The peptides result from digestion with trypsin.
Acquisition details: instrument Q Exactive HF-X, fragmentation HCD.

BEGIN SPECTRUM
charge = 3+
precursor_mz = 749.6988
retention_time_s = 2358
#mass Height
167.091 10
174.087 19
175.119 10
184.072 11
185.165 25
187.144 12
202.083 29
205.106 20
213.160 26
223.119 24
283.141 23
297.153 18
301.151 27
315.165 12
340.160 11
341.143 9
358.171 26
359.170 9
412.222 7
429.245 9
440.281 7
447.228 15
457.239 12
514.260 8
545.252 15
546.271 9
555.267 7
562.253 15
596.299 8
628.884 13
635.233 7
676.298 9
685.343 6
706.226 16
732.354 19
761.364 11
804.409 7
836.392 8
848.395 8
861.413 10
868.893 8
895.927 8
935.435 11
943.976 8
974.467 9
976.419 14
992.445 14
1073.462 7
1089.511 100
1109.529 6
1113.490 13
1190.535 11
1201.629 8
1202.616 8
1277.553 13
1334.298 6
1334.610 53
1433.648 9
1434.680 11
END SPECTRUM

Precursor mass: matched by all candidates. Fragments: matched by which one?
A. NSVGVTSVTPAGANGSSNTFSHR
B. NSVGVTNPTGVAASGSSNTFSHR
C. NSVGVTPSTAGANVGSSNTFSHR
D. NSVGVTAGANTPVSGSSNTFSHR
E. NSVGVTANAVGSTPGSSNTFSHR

Choice E (NSVGVTANAVGSTPGSSNTFSHR). b and y ions matched to peaks: 11 for A, 11 for B, 11 for C, 11 for D and 16 for E.

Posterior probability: 99%
Ions assigned: 175.119 -> y1, 546.271 -> y4, 761.364 -> y6, 848.395 -> y7, 935.435 -> y8, 992.445 -> y9, 1089.511 -> y10, 545.252 -> y10++, 1190.535 -> y11, 1334.610 -> y13, 1433.648 -> y14, 895.927 -> y18++, 202.083 -> b2, 301.151 -> b3, 358.171 -> b4, 457.239 -> b5, 315.165 -> y5-H2O++, 836.392 -> y17-H2O++, 184.072 -> b2-H2O, 283.141 -> b3-H2O, 340.160 -> b4-H2O, 341.143 -> b4-NH3, 174.087 -> a2, 429.245 -> a5